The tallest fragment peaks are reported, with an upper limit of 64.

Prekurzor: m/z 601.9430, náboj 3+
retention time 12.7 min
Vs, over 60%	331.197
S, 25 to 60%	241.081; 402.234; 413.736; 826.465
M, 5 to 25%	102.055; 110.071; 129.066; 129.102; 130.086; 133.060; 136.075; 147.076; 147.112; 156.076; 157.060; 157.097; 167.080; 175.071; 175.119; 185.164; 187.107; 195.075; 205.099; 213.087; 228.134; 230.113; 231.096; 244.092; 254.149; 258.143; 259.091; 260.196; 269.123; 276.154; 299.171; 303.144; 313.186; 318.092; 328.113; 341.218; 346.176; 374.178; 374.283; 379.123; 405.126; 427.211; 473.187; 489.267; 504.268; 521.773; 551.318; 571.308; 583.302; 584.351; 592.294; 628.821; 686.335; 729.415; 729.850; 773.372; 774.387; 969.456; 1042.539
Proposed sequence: EESSDDVTDPPKVEEK
Match probability: 0.99
Theoretical neutral mass: 1802.8058 Da; Error: +0.8 ppm; Explained intensity: 43%; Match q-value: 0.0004; Order not fixed by the main ion series: T8-D9, P11-K12, V13-E14
Interpreted peaks:
m/z 147.112: y(1)
m/z 276.154: y(2)
m/z 504.268: y(4)
m/z 729.415: y(6)
m/z 826.465: y(7)
m/z 413.736: y(7)^2
m/z 1042.539: y(9)
m/z 521.773: y(9)^2
m/z 571.308: y(10)^2
m/z 628.821: y(11)^2
m/z 686.335: y(12)^2
m/z 729.850: y(13)^2
m/z 773.372: y(14)^2
m/z 259.091: b(2)
m/z 129.102: y(1)-18
m/z 130.086: y(1)-17
m/z 258.143: y(2)-18
m/z 241.081: b(2)-18
m/z 328.113: b(3)-18
m/z 102.055: a(1)
m/z 231.096: a(2)
m/z 318.092: internal SDD
m/z 405.126: internal SSDD
m/z 551.318: internal PPKVE

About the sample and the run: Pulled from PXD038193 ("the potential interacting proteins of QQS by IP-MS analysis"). The sample derives from Arabidopsis thaliana. Experimental condition: material: anthers; time: flower stage 12-15; genotype: QQS overexpression (35S:QQS-GFP); extract: anti-GFP immunoprecipitation. Cleavage enzyme: trypsin. Note that the data were acquired on LTQ with HCD fragmentation.